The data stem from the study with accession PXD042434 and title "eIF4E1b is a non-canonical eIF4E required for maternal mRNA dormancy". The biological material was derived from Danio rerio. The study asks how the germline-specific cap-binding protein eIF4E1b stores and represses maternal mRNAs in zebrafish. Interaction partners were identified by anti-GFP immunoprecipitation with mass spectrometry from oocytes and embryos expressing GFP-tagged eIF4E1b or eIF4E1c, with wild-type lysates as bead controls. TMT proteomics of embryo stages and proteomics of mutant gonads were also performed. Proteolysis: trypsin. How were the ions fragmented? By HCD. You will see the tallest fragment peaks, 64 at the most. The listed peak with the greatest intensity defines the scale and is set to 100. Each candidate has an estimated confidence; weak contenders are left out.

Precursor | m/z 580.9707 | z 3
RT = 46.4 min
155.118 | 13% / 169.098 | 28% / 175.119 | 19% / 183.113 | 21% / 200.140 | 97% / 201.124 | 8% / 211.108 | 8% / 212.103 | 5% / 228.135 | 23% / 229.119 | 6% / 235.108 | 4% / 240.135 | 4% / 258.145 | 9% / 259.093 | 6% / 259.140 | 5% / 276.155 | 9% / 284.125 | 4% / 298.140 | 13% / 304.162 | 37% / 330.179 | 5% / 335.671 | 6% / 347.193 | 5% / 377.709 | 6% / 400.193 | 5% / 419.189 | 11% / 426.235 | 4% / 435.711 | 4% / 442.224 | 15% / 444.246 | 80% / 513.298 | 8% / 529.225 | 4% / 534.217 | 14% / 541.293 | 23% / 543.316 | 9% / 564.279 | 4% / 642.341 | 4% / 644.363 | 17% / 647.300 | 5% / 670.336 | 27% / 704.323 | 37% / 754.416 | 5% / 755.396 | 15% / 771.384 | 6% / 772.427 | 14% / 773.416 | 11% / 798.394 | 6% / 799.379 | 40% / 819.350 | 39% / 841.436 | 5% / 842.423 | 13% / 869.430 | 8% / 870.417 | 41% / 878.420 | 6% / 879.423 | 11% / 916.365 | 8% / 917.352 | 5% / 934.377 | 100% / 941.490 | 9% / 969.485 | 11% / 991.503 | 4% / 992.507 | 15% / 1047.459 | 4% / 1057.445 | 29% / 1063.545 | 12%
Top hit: RGPMVEQ[Deamidated]AVQTVPAEK
Reliability: confident, 99%
Mods: deamidation on Q7
Formula: C74H125N21O25S
Monoisotopic mass: 1739.8876 Da
Backbone bonds with an ion: 11 of 15
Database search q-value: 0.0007
From protein: Zgc:55673 protein (lsm14b, A8E580)
Residues: 149-164
Species: Danio rerio
Neutral mass: 1739.890 Da
Stretches of unproven order: R1-M4, E15-K16
Assignments: 258.15 y2-H2O; 276.16 y2; 298.14 int PAE; 335.67 b6++; 347.19 y3; 377.71 y7-H2O++; 400.19 b7++; 426.24 y4-H2O; 435.71 b8++; 442.22 b4; 444.25 y4; 513.30 a5; 541.29 b5; 543.32 y5; 642.34 a6; 644.36 y6; 670.34 b6; 754.42 y7-H2O; 755.40 y7-NH3; 771.38 a7; 772.43 y7; 799.38 b7; 842.42 a8; 870.42 b8; 941.49 a9; 969.49 b9